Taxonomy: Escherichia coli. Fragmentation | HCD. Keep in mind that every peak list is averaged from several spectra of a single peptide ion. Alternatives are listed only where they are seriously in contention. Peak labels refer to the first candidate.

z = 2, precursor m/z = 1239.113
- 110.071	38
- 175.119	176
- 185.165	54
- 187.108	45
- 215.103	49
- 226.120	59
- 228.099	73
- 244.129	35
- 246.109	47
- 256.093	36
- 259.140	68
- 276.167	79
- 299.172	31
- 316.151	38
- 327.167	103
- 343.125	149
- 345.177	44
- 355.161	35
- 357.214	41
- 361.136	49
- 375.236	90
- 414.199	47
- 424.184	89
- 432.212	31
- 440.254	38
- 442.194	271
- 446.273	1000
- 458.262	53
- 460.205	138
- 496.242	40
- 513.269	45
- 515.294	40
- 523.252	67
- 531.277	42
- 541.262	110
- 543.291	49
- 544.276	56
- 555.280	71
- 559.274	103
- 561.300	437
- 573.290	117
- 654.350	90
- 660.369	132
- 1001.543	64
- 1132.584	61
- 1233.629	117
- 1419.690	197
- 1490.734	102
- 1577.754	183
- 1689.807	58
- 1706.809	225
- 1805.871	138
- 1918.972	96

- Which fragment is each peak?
  446.27 -> y4, 561.30 -> y5, 442.19 -> b5-H2O, 1706.81 -> y16, 1419.69 -> y13, 1577.75 -> y15, 175.12 -> y1, 460.21 -> b5, 1805.87 -> y17, 660.37 -> y6, 1233.63 -> y11, 541.26 -> b6-H2O, 559.27 -> b6, 1490.73 -> y14, 1918.97 -> y18, 375.24 -> y3, 654.35 -> b7-H2O, 276.17 -> y2, 228.10 -> internal TGS-H2O, 259.14 -> y2-NH3, 1001.54 -> y9, 1132.58 -> y10, 226.12 -> internal GSV-H2O, 544.28 -> y5-NH3, 543.29 -> y5-H2O, 215.10 -> b2, 361.14 -> internal DTGS, 246.11 -> internal TGS, 187.11 -> a2, 345.18 -> internal TGSV, 531.28 -> a6, 357.21 -> internal GSVL, 316.15 -> b3, 244.13 -> internal GSV, 355.16 -> b4-H2O, 432.21 -> a5

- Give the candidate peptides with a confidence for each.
  VDTGSVLVESAGETMNNIVN(+0.98)AVTR - 0.99

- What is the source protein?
  Methyl-accepting chemotaxis protein II (tar, P07017), residues 426 to 449.